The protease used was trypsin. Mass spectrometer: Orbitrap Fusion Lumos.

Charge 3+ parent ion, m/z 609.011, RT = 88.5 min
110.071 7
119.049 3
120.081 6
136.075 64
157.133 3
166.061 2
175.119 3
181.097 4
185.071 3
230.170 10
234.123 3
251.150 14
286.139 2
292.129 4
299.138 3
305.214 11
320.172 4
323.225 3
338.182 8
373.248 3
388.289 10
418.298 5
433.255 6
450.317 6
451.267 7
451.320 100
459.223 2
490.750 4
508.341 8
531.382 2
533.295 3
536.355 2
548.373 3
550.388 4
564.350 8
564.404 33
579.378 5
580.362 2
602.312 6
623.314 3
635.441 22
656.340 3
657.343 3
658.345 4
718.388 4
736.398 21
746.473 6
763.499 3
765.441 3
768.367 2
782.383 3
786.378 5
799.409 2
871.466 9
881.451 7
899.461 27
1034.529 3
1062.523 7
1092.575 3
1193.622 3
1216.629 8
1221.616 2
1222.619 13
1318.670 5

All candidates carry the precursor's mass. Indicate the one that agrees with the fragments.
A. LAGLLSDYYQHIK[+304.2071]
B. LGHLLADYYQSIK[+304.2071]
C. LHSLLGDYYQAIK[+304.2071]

C - LHSLLGDYYQAIK[+304.2071].

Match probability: 99%
Peaks accounted for:
* 110.071 = immonium H
* 136.075 = immonium Y
* 251.150 = b(2)
* 286.139 = internal LGD
* 292.129 = internal YQ
* 305.214 = tag ion
* 320.172 = b(3)-H2O
* 338.182 = b(3)
* 433.255 = b(4)-H2O
* 451.267 = b(4)
* 451.320 = y(1)
* 536.355 = a(5)
* 564.350 = b(5)
* 564.404 = y(2)
* 635.441 = y(3)
* 718.388 = b(7)-H2O
* 736.398 = b(7)
* 746.473 = y(4)-NH3
* 763.499 = y(4)
* 871.466 = a(8)
* 881.451 = b(8)-H2O
* 899.461 = b(8)
* 1034.529 = a(9)
* 1062.523 = b(9)